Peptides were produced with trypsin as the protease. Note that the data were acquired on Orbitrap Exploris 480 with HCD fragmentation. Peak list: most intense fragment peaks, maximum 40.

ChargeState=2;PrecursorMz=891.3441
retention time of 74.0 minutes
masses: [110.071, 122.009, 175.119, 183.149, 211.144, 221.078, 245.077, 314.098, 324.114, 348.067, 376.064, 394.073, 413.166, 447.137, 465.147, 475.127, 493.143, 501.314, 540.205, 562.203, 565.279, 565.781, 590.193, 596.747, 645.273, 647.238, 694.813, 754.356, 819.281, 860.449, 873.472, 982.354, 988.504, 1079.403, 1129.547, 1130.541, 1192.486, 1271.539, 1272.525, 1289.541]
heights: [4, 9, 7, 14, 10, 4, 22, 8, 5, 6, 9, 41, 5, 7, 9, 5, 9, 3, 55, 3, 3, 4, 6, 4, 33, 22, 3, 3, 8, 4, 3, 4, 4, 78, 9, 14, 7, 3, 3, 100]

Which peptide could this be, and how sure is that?
* EDC[Methylthio]VPLPYGDHGEC[Methylthio]R [confident, 99%]

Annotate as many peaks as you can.
110.071 imm H; 175.119 y1+; 183.149 int. PL-CO; 211.144 int. PL; 245.077 b2+; 324.114 y2+; 376.064 b3-H2O+; 394.073 b3+; 465.147 a4+; 475.127 b4-H2O+; 493.143 b4+; 540.205 y9++; 562.203 a5+; 590.193 b5+; 596.747 y10++; 645.273 y11++; 647.238 y5+; 694.813 y12++; 819.281 y7+; 982.354 y8+; 1079.403 y9+; 1192.486 y10+; 1271.539 y11-H2O+; 1289.541 y11+

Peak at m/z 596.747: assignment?
m/z 596.747 corresponds to y10++, i.e. the last 10 residues (LPYGDHGECR), charge 2+.

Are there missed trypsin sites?
No missed sites.

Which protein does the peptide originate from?
T-kininogen 2 (P08932), residues 215 to 229; number of other genes with the same peptide: 1.

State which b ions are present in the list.
b2, b3, b4 and b5.